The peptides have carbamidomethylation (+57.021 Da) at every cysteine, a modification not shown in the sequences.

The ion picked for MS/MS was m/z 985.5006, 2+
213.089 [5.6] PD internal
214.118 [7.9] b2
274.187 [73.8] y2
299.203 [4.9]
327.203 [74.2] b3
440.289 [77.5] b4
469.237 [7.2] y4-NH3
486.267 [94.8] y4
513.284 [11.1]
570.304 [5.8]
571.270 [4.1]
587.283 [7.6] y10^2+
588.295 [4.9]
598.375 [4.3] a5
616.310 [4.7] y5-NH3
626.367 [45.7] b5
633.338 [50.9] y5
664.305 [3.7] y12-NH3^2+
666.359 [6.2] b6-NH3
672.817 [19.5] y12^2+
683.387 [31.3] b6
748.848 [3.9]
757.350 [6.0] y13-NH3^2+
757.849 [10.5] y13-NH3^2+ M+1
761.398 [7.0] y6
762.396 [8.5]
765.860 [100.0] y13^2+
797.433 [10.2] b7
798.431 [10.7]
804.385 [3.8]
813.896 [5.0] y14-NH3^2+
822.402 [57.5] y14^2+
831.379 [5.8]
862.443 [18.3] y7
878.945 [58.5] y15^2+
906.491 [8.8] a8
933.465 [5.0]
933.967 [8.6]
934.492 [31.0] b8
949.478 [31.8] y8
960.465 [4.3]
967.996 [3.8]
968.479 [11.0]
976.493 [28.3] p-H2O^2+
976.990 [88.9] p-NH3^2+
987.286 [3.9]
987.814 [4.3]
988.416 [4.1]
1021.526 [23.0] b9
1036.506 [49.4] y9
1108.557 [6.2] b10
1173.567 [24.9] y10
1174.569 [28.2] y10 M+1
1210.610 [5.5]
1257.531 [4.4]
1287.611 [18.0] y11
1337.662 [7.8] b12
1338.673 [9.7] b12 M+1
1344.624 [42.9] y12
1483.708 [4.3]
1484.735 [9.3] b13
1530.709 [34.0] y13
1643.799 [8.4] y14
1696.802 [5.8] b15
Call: NVIIWGNHSSTQFPDVR
Match probability: 99%
Also possible: none
Modified residues: none
Chemical formula: C88H132N26O26
Calculated monoisotopic mass: 1968.9806 Da
Precursor mass error: +3.1 ppm
Matched intensity: 91%
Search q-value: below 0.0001
Observed mass: 1968.987 Da
Stretches of unproven order: N1-V2, P14-D15, V16-R17

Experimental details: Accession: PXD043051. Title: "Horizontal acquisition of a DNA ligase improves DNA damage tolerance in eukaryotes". Sample origin: Adineta vaga. Conditions of this sample: material: whole animal soluble protein extract. Protease: trypsin. The instrument in this experiment was timsTOF Pro.